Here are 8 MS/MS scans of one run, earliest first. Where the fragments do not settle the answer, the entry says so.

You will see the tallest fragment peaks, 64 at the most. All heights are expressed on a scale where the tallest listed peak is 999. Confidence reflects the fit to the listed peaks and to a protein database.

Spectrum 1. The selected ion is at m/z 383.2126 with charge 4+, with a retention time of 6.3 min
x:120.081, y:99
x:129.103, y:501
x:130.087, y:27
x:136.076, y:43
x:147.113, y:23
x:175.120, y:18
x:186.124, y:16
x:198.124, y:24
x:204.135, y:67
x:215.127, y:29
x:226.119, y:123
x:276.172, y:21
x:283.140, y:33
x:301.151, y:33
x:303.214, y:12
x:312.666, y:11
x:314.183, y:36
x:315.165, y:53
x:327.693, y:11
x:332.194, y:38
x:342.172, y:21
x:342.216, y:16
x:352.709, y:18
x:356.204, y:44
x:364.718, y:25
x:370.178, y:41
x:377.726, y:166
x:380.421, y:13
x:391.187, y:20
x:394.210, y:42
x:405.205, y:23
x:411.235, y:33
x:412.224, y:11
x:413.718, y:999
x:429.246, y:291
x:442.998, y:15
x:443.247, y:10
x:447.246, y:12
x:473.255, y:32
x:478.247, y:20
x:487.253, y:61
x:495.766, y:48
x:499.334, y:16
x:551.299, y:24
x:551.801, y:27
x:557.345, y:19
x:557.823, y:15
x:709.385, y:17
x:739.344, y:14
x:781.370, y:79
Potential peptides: not identified

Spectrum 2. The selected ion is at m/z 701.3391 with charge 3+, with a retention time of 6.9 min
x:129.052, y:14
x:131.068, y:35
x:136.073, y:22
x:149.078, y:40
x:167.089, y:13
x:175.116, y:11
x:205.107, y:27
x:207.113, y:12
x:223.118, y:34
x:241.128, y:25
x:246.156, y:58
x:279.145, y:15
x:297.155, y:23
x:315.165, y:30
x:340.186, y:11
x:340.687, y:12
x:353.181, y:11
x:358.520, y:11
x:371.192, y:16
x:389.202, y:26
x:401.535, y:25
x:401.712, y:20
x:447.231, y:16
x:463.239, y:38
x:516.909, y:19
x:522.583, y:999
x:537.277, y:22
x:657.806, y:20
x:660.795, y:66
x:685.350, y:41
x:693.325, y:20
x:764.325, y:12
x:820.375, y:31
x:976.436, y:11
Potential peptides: unidentified

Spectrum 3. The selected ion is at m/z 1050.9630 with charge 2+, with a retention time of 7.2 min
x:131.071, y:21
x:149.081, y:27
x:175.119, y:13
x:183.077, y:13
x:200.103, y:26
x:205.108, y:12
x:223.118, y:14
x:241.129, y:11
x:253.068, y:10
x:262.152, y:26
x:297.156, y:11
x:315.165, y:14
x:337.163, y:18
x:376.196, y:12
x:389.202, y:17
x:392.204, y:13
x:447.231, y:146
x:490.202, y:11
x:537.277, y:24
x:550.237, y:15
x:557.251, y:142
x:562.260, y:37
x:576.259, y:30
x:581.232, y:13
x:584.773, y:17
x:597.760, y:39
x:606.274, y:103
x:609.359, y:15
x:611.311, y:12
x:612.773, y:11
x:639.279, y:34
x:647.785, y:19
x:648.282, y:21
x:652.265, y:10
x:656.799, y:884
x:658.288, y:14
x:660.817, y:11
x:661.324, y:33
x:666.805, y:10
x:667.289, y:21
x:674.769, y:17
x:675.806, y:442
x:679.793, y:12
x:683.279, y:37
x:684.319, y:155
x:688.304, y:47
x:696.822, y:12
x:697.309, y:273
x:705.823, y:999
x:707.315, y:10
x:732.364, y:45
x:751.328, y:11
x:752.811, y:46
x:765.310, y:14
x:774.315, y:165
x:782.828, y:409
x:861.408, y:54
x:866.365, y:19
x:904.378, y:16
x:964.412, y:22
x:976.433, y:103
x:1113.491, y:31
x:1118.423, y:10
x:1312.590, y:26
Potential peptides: unassigned

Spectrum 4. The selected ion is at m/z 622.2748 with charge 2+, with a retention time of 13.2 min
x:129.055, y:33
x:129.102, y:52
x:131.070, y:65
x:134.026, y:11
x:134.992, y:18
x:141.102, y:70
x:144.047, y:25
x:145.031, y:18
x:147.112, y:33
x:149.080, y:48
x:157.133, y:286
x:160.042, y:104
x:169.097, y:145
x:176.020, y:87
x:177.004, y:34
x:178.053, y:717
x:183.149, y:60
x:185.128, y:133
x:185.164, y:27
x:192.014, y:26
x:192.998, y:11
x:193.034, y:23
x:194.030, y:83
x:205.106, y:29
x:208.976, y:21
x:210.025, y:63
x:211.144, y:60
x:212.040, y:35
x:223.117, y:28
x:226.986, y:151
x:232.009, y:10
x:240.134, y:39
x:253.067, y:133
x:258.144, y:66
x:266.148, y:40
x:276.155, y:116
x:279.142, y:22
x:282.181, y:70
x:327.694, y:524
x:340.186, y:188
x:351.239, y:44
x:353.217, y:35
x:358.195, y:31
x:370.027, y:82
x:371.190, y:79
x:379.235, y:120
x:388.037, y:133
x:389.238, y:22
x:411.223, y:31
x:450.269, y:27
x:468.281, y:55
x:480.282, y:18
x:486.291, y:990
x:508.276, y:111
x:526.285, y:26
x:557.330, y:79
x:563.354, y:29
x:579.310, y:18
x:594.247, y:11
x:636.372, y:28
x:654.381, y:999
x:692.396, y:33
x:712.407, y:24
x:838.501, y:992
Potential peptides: none found

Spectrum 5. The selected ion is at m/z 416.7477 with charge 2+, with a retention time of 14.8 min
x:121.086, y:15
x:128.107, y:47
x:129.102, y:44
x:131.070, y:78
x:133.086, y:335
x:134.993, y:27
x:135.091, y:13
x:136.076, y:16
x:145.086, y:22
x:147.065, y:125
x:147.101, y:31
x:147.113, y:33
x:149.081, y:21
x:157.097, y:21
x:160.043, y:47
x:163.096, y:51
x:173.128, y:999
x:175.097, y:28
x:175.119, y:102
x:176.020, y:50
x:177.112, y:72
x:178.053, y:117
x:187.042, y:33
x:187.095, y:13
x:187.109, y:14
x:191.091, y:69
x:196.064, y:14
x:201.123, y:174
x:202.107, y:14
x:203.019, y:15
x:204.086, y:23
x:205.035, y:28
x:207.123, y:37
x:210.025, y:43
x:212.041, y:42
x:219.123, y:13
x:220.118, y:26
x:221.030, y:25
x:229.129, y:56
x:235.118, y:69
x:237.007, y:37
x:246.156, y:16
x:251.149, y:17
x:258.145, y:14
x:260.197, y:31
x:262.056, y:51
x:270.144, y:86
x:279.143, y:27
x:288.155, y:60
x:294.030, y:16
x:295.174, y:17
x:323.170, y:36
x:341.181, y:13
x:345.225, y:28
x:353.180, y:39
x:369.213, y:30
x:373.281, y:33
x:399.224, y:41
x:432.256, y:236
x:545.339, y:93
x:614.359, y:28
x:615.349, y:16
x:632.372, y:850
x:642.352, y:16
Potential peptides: {"SISISVAR": "95%"}
Modified residues: none | Chemical formula: C35H65N11O12 | Backbone bonds with an ion: 6 of 7
Assignments: 173.128 = a2, 175.119 = y1, 187.109 = internal SV, 201.123 = b2, 229.129 = y2-NH3, 246.156 = y2, 258.145 = internal SVA, 270.144 = b3-H2O, 288.155 = b3, 345.225 = y3, 432.256 = y4, 545.339 = y5, 614.359 = y6-H2O, 615.349 = y6-NH3, 632.372 = y6

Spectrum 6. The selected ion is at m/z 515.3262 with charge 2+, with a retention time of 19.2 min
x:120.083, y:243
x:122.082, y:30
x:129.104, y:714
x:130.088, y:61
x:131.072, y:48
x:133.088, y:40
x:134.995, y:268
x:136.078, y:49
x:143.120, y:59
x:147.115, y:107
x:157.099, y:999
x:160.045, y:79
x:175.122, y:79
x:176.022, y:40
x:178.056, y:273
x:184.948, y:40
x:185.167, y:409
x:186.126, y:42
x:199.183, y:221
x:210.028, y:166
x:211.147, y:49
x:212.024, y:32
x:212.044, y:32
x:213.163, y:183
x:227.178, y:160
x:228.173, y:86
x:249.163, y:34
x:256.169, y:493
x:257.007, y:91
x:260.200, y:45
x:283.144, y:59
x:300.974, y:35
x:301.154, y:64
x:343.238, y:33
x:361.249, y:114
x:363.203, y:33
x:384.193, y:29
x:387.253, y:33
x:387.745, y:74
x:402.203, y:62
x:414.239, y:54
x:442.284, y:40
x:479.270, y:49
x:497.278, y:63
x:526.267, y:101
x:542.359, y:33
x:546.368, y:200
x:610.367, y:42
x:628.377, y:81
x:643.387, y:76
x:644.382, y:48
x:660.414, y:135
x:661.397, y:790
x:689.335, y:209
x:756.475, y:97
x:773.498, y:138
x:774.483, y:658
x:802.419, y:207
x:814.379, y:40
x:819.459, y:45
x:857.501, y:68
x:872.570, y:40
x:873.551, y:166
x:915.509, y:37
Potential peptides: no reliable match

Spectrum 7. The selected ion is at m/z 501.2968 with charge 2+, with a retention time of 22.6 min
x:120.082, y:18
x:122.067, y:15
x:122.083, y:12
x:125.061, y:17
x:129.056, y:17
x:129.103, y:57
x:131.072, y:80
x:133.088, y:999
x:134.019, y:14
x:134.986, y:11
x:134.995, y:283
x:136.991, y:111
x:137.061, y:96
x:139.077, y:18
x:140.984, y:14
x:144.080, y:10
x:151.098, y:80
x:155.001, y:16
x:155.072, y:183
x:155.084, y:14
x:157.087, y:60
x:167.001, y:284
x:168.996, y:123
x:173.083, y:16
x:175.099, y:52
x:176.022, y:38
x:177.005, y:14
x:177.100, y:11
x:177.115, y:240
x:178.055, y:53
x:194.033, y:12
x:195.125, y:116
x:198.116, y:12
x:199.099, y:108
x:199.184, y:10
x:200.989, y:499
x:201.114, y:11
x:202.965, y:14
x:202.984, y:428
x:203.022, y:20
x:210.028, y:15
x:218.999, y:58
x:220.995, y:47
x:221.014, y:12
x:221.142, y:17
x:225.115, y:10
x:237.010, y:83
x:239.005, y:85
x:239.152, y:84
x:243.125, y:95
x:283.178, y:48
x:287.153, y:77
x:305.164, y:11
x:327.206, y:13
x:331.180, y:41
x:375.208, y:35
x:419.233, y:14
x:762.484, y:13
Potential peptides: not identified

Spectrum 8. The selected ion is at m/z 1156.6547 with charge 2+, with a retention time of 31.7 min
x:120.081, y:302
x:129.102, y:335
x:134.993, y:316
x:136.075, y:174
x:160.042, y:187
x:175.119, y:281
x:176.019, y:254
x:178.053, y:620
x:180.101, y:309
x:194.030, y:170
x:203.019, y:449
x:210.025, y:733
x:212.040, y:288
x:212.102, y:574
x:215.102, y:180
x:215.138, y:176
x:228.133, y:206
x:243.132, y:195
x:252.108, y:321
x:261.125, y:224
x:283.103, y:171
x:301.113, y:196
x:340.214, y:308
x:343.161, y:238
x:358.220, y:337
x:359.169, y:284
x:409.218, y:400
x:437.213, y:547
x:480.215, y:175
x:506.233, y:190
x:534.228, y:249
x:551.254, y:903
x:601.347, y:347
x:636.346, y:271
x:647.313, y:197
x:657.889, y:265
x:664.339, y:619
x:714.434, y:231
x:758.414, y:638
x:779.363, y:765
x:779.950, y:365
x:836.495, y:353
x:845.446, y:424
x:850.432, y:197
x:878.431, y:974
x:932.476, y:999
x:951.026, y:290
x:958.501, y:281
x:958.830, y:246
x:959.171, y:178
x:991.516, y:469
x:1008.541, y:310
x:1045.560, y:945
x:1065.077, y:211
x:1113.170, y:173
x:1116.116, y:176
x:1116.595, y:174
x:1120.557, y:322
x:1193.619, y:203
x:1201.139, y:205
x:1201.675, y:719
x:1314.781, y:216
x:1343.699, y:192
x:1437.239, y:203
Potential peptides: not identified

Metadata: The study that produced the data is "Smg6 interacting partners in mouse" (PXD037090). Species: Mus musculus. The study asks how the NMD endonuclease SMG6 acts in male germ cells and whether it links to the chromatoid body and the piRNA pathway. Testis lysates from adult mice were immunoprecipitated with anti-SMG6, anti-SMG7 or rabbit IgG control, and the bound proteins were identified by mass spectrometry. Adult mouse testis lysate in nondenaturing buffer; IP with anti-SMG6, anti-SMG7 or rabbit IgG on Dynabeads Protein G; washed; nanoLC (C18, 30 min gradient) Orbitrap MS with HCD data-dependent acquisition. Experimental condition: material: testis lysate; treatment: immunoprecipitation with anti-SMG7. Enzyme used for proteolysis: trypsin. Fragmentation was carried out by HCD, with LTQ Orbitrap Elite as the instrument.